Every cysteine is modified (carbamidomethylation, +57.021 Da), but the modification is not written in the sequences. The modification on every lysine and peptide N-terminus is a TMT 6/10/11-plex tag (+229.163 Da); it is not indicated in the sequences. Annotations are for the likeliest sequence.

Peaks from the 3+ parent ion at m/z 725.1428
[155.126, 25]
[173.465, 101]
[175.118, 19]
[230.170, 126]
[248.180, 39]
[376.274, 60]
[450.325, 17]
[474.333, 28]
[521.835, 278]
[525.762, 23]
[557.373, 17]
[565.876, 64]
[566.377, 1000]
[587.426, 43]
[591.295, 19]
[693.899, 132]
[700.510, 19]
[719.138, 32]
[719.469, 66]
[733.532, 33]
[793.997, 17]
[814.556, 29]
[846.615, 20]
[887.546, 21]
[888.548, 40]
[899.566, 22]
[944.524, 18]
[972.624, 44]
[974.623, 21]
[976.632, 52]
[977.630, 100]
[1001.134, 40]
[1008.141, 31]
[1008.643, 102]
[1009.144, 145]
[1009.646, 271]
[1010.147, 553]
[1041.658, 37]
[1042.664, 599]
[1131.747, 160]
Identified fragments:
m/z 230.170: intact tag
m/z 376.274: y1+
m/z 474.333: y4++
m/z 521.835: b5++
m/z 557.373: y6-H2O++
m/z 566.377: y6++
m/z 587.426: b1+
m/z 700.510: b2+
m/z 719.138: parent-H2O+++
m/z 719.469: parent-NH3+++
m/z 733.532: y2+
m/z 793.997: y10++
m/z 814.556: b3+
m/z 846.615: y3+
m/z 899.566: b10++
m/z 1042.664: b5+
m/z 1131.747: y6+
Sequences that fit:
#1 KLNLDPSTIKK (confidence 0.99)
Chemical formula: C88[13C]16H181N19[15N]4O25 | Calculated monoisotopic mass: 2172.4017 Da | Error: +2.2 ppm | Cleavages seen: 8 of 10 | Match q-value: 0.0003 | Observed mass: 2172.407 Da

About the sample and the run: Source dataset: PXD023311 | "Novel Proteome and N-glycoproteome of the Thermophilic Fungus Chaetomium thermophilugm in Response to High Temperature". Sample species: Thermochaetoides thermophila. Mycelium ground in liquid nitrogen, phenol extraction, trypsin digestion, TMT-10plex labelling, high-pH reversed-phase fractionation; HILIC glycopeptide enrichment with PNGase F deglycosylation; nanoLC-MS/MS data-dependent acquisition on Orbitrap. Sample conditions: strain: CGMCC 3.17990; material: mycelium; medium: CCM medium; time: 3 days growth; temperature: 30, 50 and 55 °C mixed in one TMT set; fraction: 11. Proteins were subjected to digestion with trypsin. Instrument: Q Exactive Plus; fragmentation: HCD.